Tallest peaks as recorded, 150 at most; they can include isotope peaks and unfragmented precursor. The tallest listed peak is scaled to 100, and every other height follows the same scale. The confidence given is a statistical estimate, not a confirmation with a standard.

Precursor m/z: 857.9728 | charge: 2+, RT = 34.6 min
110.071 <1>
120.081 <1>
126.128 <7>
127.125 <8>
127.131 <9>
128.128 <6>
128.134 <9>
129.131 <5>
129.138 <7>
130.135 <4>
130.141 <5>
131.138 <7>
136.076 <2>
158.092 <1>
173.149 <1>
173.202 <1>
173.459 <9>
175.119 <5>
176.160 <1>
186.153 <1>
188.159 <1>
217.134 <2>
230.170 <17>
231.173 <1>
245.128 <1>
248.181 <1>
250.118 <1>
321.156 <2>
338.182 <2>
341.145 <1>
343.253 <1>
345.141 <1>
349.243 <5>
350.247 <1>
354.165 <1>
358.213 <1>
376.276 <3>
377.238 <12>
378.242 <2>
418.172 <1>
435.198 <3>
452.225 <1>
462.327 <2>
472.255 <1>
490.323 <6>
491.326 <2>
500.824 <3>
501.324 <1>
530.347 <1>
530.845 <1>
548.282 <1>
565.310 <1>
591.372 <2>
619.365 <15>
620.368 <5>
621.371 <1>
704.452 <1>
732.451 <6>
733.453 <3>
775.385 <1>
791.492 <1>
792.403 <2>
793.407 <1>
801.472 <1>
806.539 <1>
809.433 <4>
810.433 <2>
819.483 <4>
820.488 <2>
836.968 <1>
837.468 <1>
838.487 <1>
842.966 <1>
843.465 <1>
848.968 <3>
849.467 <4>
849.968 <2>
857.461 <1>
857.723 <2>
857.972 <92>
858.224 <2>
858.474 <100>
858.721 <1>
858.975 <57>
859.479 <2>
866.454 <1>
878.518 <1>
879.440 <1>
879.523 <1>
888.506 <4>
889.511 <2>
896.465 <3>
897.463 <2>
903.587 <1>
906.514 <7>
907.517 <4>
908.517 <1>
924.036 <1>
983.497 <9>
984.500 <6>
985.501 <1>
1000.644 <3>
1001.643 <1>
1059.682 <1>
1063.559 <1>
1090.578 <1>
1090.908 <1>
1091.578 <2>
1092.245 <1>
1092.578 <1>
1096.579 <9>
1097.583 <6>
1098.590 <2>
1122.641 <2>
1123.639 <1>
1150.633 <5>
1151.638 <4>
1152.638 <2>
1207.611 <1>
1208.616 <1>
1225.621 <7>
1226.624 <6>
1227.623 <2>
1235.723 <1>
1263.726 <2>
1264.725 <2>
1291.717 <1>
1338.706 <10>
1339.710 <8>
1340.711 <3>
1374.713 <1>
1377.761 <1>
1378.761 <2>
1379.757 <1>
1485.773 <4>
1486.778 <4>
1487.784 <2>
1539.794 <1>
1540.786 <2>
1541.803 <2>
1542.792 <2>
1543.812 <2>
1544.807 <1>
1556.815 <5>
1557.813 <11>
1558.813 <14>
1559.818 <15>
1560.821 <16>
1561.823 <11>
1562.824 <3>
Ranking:
1. (+229.16)-FLEISSPFLNYR	0.99
Chemical formula: C79[13C]4H124N17[15N]O21
Calculated monoisotopic mass: 1713.9293 Da
Precursor error: +1.0 ppm
Share of listed intensity explained: 79%
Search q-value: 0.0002
Labelled peaks: {"120.081": "imm. F", "126.128": "reporter", "127.125": "reporter", "127.131": "reporter", "128.128": "reporter", "128.134": "reporter", "129.131": "reporter", "129.138": "reporter", "130.135": "reporter", "130.141": "reporter", "131.138": "reporter", "136.076": "imm. Y", "158.092": "y1-NH3+", "175.119": "y1+", "217.134": "int. PF-CO", "230.170": "intact tag", "231.173": "intact tag M+1", "245.128": "int. PF", "321.156": "y2-NH3+", "338.182": "y2+", "349.243": "a1+", "350.247": "a1+ M+1", "358.213": "int. PFL", "377.238": "b1+", "378.242": "b1+ M+1", "435.198": "y3-NH3+", "452.225": "y3+", "462.327": "a2+", "472.255": "int. PFLN", "490.323": "b2+", "491.326": "b2+ M+1", "548.282": "y4-NH3+", "565.310": "y4+", "591.372": "a3+", "619.365": "b3+", "620.368": "b3+ M+1", "621.371": "b3+ M+2", "704.452": "a4+", "732.451": "b4+", "733.453": "b4+ M+1", "791.492": "a5+", "792.403": "y6-NH3+", "793.407": "y6-NH3+ M+1", "801.472": "b5-H2O+", "809.433": "y6+", "810.433": "y6+ M+1", "819.483": "b5+", "820.488": "b5+ M+1", "848.968": "precursor-H2O++", "849.467": "precursor-NH3++", "849.968": "precursor-NH3++ M+1", "857.972": "precursor++", "858.474": "precursor++ M+1", "858.975": "precursor++ M+2", "859.479": "precursor++ M+3", "878.518": "a6+", "879.440": "y7-NH3+", "879.523": "a6+ M+1", "888.506": "b6-H2O+", "889.511": "b6-H2O+ M+1", "896.465": "y7+", "897.463": "y7+ M+1", "906.514": "b6+", "907.517": "b6+ M+1", "908.517": "b6+ M+2", "983.497": "y8+", "984.500": "y8+ M+1", "985.501": "y8+ M+2", "1096.579": "y9+", "1097.583": "y9+ M+1", "1098.590": "y9+ M+2", "1122.641": "a8+", "1123.639": "a8+ M+1", "1150.633": "b8+", "1151.638": "b8+ M+1", "1152.638": "b8+ M+2", "1207.611": "y10-H2O+", "1208.616": "y10-H2O+ M+1", "1225.621": "y10+", "1226.624": "y10+ M+1", "1227.623": "y10+ M+2", "1235.723": "a9+", "1263.726": "b9+", "1264.725": "b9+ M+1", "1338.706": "y11+", "1339.710": "y11+ M+1", "1340.711": "y11+ M+2", "1377.761": "b10+"}

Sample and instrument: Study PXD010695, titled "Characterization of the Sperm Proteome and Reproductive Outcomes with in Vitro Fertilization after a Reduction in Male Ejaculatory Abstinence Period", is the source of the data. Species: Homo sapiens. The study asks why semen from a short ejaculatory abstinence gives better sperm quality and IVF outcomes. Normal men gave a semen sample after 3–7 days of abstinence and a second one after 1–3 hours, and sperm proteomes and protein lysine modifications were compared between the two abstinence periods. Sample conditions: material: sperm from semen; clinical group: normal. Enzyme used for proteolysis: trypsin. The fragmentation method was HCD, and the measurements were made on Orbitrap Fusion.